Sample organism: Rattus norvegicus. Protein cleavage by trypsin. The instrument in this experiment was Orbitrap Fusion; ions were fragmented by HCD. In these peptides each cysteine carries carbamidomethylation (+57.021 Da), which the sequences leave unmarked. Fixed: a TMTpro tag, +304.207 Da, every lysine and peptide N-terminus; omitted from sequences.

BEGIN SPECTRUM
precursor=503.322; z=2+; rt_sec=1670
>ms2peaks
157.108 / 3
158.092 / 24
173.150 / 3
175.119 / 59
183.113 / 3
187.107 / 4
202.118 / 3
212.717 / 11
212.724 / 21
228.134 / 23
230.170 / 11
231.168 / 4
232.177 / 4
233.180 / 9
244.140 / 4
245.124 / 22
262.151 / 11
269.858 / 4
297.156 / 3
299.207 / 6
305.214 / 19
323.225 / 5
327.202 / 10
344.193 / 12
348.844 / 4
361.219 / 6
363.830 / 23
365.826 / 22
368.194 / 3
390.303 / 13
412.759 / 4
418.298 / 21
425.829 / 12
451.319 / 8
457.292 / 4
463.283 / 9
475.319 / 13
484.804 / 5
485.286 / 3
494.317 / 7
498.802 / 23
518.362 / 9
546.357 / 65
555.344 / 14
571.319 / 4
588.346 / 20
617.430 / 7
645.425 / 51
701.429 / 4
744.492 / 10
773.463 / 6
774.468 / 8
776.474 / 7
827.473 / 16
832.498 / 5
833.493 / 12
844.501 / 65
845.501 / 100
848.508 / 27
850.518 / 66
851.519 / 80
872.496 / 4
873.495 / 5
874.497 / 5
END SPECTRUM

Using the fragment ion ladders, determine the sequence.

With a charge of 2+, the precursor at m/z 503.322 amounts to 1004.629 Da as a neutral molecule.

y ions, from the C-terminus, starting at water plus a proton (19.018):
y1 175.119: +156.101 = R
y2 262.151: +87.032 = S
y3 361.219: +99.068 = V
y? 588.346: +227.127 = possibly A + R, or L/I + N, or Q + V (order not shown)
Delta (MH+ - last y): 417.29 = L/I with the terminal +304.21

Reading the b ions from the N-terminus, with a proton (1.007) as the start:
b1 418.298: +417.291 = L/I with the terminal +304.21
b? 546.357: +128.059 = possibly Q, or A + G (order not shown)
b? 645.425: +99.068 = V
b? 744.492: +99.067 = V
The whole peptide (MH+ - H2O) lies 243.13 above the last b ion, matching possibly R + S (order not shown)

Together the steps give L{128.059}VVSR, with each open stretch written as its mass. Mass does not tell L from I, so L stands for either.

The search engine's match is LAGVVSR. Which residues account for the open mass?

128.059: AG, 128.059 by calculation
Its calculated mass is 1004.630 Da, and the precursor gives 1004.629.

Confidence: 90%
Fragment assignments:
y1 175.119
y2 262.151
y3 361.219
y6 588.346
b1 418.298
b3 546.357
b4 645.425
b5 744.492
y1-18 157.108
y1-17 158.092
y2-18 244.140
y2-17 245.124
y3-17 344.193
y6-17 571.319
a1 390.303
a3 518.362
a4 617.430
precursor-18^2 494.317
AGV internal 228.134
AGVV internal 327.202
tag ion 305.214